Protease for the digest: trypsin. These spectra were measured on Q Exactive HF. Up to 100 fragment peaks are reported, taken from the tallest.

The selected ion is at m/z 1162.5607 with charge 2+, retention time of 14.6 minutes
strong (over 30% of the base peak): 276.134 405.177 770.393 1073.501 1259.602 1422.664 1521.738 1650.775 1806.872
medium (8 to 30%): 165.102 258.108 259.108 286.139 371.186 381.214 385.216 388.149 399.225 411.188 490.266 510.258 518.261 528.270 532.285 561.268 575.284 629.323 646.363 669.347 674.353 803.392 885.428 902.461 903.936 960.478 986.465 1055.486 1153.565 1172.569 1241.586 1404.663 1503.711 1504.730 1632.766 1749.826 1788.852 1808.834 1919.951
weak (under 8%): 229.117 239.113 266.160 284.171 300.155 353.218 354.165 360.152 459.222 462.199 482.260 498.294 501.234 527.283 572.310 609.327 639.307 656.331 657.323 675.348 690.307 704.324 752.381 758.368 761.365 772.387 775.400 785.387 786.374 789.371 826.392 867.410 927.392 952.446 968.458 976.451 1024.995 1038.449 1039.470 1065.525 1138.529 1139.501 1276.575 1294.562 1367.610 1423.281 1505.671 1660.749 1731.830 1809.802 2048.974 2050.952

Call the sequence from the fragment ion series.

Charge 2+ and m/z 1162.5607 put the neutral mass of the precursor at 2323.107 Da.

y ladder, read from the C-terminal end, beginning with water plus a proton (19.018):
y2 284.171: +265.153 = a gap, perhaps H + K
y3 385.216: +101.045 = T
y4 532.285: +147.069 = F
y5 669.347: +137.062 = H
y6 770.393: +101.046 = T
y7 885.428: +115.035 = D
y8 986.465: +101.037 = T
y9 1073.501: +87.036 = S
y10 1172.569: +99.068 = V
y11 1259.602: +87.033 = S
y12 1422.664: +163.062 = Y
y13 1521.738: +99.074 = V
y14 1650.775: +129.037 = E
y? 1806.872: +156.097 = a gap, perhaps R, or G + V
y? 1919.951: +113.079 = L/I
y? 2048.974: +129.023 = E
End of the y ladder to MH+: 275.14 = a gap, perhaps F + Q, or K + M(+15.99)

b series, reading in from the N-terminus, initial value a proton (1.007):
b2 276.134: +275.127 = a gap, perhaps F + Q, or K + M(+15.99)
b3 405.177: +129.043 = E
b4 518.261: +113.084 = L/I
b5 575.284: +57.023 = G
b6 674.353: +99.069 = V
b7 803.392: +129.039 = E
b8 902.461: +99.069 = V
b9 1065.525: +163.064 = Y

Result: [gap 275.127]ELGVEVYSVSTDTHFT[gap 265.153], incomplete where a mass is shown. Leu and Ile weigh the same, so both are written L.

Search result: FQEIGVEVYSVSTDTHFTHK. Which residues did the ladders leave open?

- FQ: calculated 275.127, observed 275.127
- HK: calculated 265.154, observed 265.153
Total: 2323.112 Da calculated, 2323.107 Da from the precursor.

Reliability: 99%
Fragment annotation:
mz,ion
284.171,y2 +HK
385.216,y3 +T
532.285,y4 +F
669.347,y5 +H
770.393,y6 +T
885.428,y7 +D
986.465,y8 +T
1073.501,y9 +S
1172.569,y10 +V
1259.602,y11 +S
1422.664,y12 +Y
1521.738,y13 +V
761.365,y13^2
1650.775,y14 +E
1806.872,y16 +GV
903.936,y16^2
1919.951,y17 +I
960.478,y17^2
2048.974,y18 +E
1024.995,y18^2
276.134,b2 +FQ
405.177,b3 +E
518.261,b4 +I
575.284,b5 +G
674.353,b6 +V
803.392,b7 +E
902.461,b8 +V
1065.525,b9 +Y
266.160,y2-18
752.381,y6-18
867.410,y7-18
968.458,y8-18
1055.486,y9-18
1241.586,y11-18
1404.663,y12-18
1503.711,y13-18
1632.766,y14-18
1731.830,y15-18
1788.852,y16-18
259.108,b2-17
388.149,b3-17
501.234,b4-17
657.323,b6-17
785.387,b7-18
786.374,b7-17
490.266,a4
775.400,a7
1153.565,prec-18^2
229.117,internal VE
239.113,internal TH
258.108,internal QE
286.139,internal GVE
300.155,internal EIG
399.225,internal EIGV